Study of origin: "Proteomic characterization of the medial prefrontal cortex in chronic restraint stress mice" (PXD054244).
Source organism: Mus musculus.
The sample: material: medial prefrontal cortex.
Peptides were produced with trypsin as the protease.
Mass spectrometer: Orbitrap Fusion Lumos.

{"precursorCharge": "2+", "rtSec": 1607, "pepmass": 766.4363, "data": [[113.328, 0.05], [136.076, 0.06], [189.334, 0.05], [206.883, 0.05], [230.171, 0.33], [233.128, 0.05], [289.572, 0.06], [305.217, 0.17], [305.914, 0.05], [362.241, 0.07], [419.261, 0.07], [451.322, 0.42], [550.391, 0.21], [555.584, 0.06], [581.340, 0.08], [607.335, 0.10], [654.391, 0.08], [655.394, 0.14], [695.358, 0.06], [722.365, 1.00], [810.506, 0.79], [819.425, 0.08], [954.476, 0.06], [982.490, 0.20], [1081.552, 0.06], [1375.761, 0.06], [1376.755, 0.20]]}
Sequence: (tmtpro)-GGTSDPYVK(tmtpro) (0.99)
Chemical formula: C56[13C]14H112N12[15N]4O21; Monoisotopic mass: 1530.8539 Da; Share of listed intensity explained: 70%; Bond coverage: 7 of 8; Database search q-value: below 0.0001
Matched peaks: 136.08 -> Y immonium, 305.22 -> cleaved tag, 362.24 -> b1, 419.26 -> b2, 451.32 -> y1, 550.39 -> y2, 607.34 -> b4, 722.37 -> b5, 810.51 -> y4, 819.43 -> b6, 982.49 -> b7, 1081.55 -> b8